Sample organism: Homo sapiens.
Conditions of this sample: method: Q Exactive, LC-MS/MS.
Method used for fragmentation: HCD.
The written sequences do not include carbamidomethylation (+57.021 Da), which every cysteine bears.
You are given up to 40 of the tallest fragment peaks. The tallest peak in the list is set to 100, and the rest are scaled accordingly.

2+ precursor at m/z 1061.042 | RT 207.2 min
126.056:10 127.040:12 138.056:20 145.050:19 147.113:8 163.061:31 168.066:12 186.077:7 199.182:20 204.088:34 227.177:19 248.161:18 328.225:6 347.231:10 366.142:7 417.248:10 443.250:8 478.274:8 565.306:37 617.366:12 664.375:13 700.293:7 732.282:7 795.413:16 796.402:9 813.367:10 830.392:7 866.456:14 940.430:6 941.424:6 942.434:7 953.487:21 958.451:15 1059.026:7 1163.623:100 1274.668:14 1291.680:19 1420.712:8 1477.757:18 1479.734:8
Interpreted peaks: 147.113 -> y1; 248.161 -> y2; 347.231 -> y3; 478.274 -> y4; 565.306 -> y5; 664.375 -> y6; 795.413 -> y7; 866.456 -> y8; 953.487 -> y9; 1163.623 -> y11; 1291.680 -> y12; 1420.712 -> y13; 1477.757 -> y14; 796.402 -> y15 2+; 227.177 -> b2; 328.225 -> b3; 443.250 -> b4; 830.392 -> b8; 958.451 -> b9; 1274.668 -> y12-NH3; 813.367 -> b8-NH3; 940.430 -> b9-H2O; 941.424 -> b9-NH3; 199.182 -> a2; 942.434 -> b9-NH3 M+1
Leading candidate: ILTDSNGEQPLSAMVSMVTK [0.99]
Chemical formula: C89H153N23O32S2; Explained intensity: 67%; Precursor neutral mass: 2120.069 Da